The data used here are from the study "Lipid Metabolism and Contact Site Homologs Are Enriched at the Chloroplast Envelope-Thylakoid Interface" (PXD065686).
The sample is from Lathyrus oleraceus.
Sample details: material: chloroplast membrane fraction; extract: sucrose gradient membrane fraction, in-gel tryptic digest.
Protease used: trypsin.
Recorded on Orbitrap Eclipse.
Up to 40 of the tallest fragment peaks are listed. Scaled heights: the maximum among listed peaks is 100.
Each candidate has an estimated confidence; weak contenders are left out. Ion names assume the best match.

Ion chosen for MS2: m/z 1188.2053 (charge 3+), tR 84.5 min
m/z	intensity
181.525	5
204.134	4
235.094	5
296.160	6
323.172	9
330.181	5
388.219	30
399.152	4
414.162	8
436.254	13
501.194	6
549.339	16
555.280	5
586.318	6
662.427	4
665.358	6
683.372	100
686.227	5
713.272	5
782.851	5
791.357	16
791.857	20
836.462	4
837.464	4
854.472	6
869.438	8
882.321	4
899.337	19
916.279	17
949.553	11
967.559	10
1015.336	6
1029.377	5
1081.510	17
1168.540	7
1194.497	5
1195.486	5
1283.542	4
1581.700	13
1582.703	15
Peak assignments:
- y2, 204.134
- internal-PPT, 296.160
- internal-APGP, 323.172
- b3-H2O, 330.181
- y4, 388.219
- internal-PDGE, 399.152
- internal-PSND, 414.162
- internal-PGPAL, 436.254
- internal-PSNDS, 501.194
- internal-PGPALL, 549.339
- y6, 586.318
- y7-H2O, 665.358
- y7, 683.372
- internal-PENDDD, 686.227
- y16++, 791.357
- y16++ iso1, 791.857
- b9-H2O, 836.462
- b9-H2O iso1, 837.464
- b9, 854.472
- y9, 869.438
- b10-H2O, 949.553
- b10, 967.559
- y11, 1081.510
- y12, 1168.540
- y16, 1581.700
- y16 iso1, 1582.703
Best match: IFSAPGPALLPENDDDDDVPSNDSPDGEPPTPSGK (prob. 0.90)
Modified residues: none
Monoisotopic mass: 3561.5907 Da
Explained intensity: 78%
Bonds covered: 10 of 34
Taxon: Pisum sativum